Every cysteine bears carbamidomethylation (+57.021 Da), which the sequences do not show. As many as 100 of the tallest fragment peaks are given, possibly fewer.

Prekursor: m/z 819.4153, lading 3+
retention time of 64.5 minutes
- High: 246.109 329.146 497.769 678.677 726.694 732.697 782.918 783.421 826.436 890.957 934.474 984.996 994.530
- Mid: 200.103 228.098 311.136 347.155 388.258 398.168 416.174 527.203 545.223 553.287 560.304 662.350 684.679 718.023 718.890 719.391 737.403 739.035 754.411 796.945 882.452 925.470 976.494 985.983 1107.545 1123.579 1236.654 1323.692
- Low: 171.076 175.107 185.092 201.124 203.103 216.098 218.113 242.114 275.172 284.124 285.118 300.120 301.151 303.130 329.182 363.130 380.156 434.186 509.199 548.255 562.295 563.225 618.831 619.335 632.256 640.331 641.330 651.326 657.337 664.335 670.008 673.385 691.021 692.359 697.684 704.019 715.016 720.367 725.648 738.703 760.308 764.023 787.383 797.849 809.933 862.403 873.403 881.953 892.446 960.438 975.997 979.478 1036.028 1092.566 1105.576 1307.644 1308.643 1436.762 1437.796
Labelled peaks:
- TT-CO internal, 175.107
- PS internal, 185.092
- LS internal, 201.124
- TT internal, 203.103
- SGA internal, 216.098
- SGT-H2O internal, 228.098
- SGT internal, 246.109
- y2, 275.172
- b7-H2O 2+, 329.182
- SGTT internal, 347.155
- y3, 388.258
- y9 2+, 497.769
- y10-H2O 2+, 553.287
- y5, 560.304
- y10 2+, 562.295
- y11 2+, 618.831
- y11 2+ iso1, 619.335
- y12 2+, 662.350
- y6, 673.385
- y13 2+, 718.890
- y13 2+ iso1, 719.391
- y22 3+, 738.703
- y22 3+ iso1, 739.035
- y14 2+, 754.411
- y15 2+, 782.918
- y15 2+ iso1, 783.421
- b8-NH3, 787.383
- y16 2+, 826.436
- y17-H2O 2+, 881.953
- y17-NH3 2+, 882.452
- y17 2+, 890.957
- y18-H2O 2+, 925.470
- y18 2+, 934.474
- y19-H2O 2+, 975.997
- y19-NH3 2+, 976.494
- y19 2+, 984.996
- y9, 994.530
- y10-H2O, 1105.576
- y22 2+, 1107.545
- y10, 1123.579
- y11, 1236.654
- y12, 1323.692
- y13, 1436.762
Putative peptide: LKSGTTSESGALSLEPSHIGDLQK isolated at M+1
ID confidence: strong
Modified residues: none | Theoretical neutral mass: 2454.2602 Da | Bond coverage: 16 of 23 | Taxon: Homo sapiens | Stretches of unproven order: L1-K2, S3-T5, P16-H18, G20-D21, Q23-K24

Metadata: The sample material stems from Homo sapiens. Sample details: strain: U2OS; extract: His10-SUMO-2 conjugate purification (denaturing). Dissociation method: HCD.